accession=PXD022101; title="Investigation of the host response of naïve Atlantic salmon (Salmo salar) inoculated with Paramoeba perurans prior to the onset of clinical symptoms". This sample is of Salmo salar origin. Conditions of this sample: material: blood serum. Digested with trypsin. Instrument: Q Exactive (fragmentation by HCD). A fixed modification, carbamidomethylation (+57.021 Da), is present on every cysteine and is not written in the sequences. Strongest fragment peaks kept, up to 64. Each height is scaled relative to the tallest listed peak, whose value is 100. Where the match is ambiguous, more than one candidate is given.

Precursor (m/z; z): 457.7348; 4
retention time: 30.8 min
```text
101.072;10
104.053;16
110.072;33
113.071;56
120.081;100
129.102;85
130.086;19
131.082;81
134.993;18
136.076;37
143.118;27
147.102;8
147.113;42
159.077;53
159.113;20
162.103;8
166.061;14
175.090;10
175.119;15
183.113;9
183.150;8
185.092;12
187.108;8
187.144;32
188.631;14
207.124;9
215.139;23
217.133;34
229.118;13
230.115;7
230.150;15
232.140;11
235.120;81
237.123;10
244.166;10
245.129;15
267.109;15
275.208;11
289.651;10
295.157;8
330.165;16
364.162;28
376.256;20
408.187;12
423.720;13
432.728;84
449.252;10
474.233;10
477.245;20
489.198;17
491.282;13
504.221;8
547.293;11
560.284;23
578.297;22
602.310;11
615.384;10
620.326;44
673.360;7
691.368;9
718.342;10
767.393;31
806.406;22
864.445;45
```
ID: GTPHEITLDPFEDTKK
ID confidence: near certain, 99%
Next best: none found
PTMs: none
Elemental formula: C81H126N20O28
Monoisotopic mass: 1826.9050 Da
Mass error: +2.8 ppm
Explained intensity: 70%
Backbone bonds with an ion: 8 of 15
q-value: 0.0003
Protein match: Interleukin-27 subunit beta (ebi3, A0A1S3MRX5)
Location: 209-224
Measured neutral mass: 1826.910 Da
Fragment matches:
```text
101.072;10 "n/a"
104.053;16 "n/a"
110.072;33 "imm H"
113.071;56 "n/a"
120.081;100 "imm F"
129.102;85 "y1-H2O"
130.086;19 "y1-NH3"
131.082;81 "a2"
134.993;18 "n/a"
136.076;37 "n/a"
143.118;27 "n/a"
147.102;8 "n/a"
147.113;42 "y1"
159.077;53 "b2"
159.113;20 "n/a"
162.103;8 "n/a"
166.061;14 "n/a"
175.090;10 "n/a"
175.119;15 "n/a"
183.113;9 "n/a"
183.150;8 "n/a"
185.092;12 "n/a"
187.108;8 "n/a"
187.144;32 "internal IT-CO"
188.631;14 "y3++"
207.124;9 "internal PH-CO"
215.139;23 "internal IT"
217.133;34 "internal PF-CO"
229.118;13 "internal LD"
230.115;7 "n/a"
230.150;15 "internal TK"
232.140;11 "n/a"
235.120;81 "internal PH"
237.123;10 "n/a"
244.166;10 "n/a"
245.129;15 "internal PF"
267.109;15 "internal HE"
275.208;11 "y2"
289.651;10 "n/a"
295.157;8 "n/a"
330.165;16 "internal TLD"
364.162;28 "internal PHE"
376.256;20 "y3"
408.187;12 "n/a"
423.720;13 "y7-H2O++"
432.728;84 "y7++"
449.252;10 "n/a"
474.233;10 "n/a"
477.245;20 "internal PHEI"
489.198;17 "internal DPFE"
491.282;13 "y4"
504.221;8 "b5-H2O"
547.293;11 "n/a"
560.284;23 "n/a"
578.297;22 "internal PHEIT"
602.310;11 "y5-H2O"
615.384;10 "n/a"
620.326;44 "y5"
673.360;7 "n/a"
691.368;9 "n/a"
718.342;10 "internal PFEDTK"
767.393;31 "y6"
806.406;22 "n/a"
864.445;45 "y7"
```